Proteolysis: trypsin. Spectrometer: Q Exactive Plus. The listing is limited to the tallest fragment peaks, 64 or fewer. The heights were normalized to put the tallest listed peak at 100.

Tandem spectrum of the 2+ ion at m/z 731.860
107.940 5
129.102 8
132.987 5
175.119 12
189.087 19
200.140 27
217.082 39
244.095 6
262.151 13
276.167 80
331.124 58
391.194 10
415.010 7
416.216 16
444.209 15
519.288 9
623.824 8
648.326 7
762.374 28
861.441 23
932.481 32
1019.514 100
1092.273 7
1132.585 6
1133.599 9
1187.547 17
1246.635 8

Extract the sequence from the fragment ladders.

The precursor sits at m/z 731.860 with charge 2+, so the neutral mass is 1461.705 Da.

y ions: C-terminus first, starting mass water plus a proton (19.018):
y1 175.119: +156.101 = R
y2 276.167: +101.048 = T
y3 391.194: +115.027 = D
y4 519.288: +128.094 = K
y5 648.326: +129.038 = E
y6 762.374: +114.048 = N
y7 861.441: +99.067 = V
y8 932.481: +71.040 = A
y9 1019.514: +87.033 = S
y10 1132.585: +113.071 = L/I
y11 1246.635: +114.050 = N
The whole peptide (MH+) lies 216.08 above the last y ion, matching a gap that may be C + L/I, or D + T, or E + S (this step gives no order)

From the N-terminus, the b series, with one proton (1.007) as its origin:
b2 217.082: +216.075 = a gap that may be C + L/I, or D + T, or E + S (this step gives no order)
b3 331.124: +114.042 = N
b4 444.209: +113.085 = L/I
b(n) 1187.547: +743.338 = an unassigned stretch
Going from the last b ion to the whole peptide (MH+ minus water): 257.16 = a gap that may be E + K, or R + T (this step gives no order)

These steps get as far as [216.075]NLSAVNEKDTR, leaving the gaps open. I and L are not distinguished.

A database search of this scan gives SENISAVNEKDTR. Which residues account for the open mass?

Gap 216.075 -> SE (216.075)
The peptide's calculated mass is 1461.706 Da.

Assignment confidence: 99%
Interpreted peaks: 1019.514 [y(9)], 276.167 [y(2)], 331.124 [b(3)], 217.082 [b(2)], 932.481 [y(8)], 762.374 [y(6)], 861.441 [y(7)], 189.087 [a(2)], 1187.547 [b(11)], 416.216 [a(4)], 444.209 [b(4)], 175.119 [y(1)], 391.194 [y(3)], 519.288 [y(4)], 1246.635 [y(11)], 623.824 [y(11)++], 648.326 [y(5)], 1132.585 [y(10)], 244.095 [int. EN]